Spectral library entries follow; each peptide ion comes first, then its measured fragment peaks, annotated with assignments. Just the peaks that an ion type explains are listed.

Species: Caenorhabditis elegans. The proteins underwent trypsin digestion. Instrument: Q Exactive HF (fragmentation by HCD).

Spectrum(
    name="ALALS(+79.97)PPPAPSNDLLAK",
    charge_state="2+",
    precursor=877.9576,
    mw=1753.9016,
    peaks=[(157.134,16.3,"a2"),(185.129,20.2,"b2"),(218.152,10.9,"y2"),(256.166,49.6,"b3"),(331.238,11.1,"y3"),(444.315,11.1,"y4"),(535.327,52.4,"b6-H3PO4"),(561.816,21.8,"y11++"),(610.340,58.3,"y12++"),(644.848,18.4,"y13-H3PO4++"),(701.387,13.3,"y14-H3PO4++"),(828.973,44.6,"parent-H3PO4++"),(857.474,40.4,"y8"),(1025.563,21.4,"y10"),(1122.623,100.0,"y11"),(1219.669,55.4,"y12")]
)
ID confidence: 0.99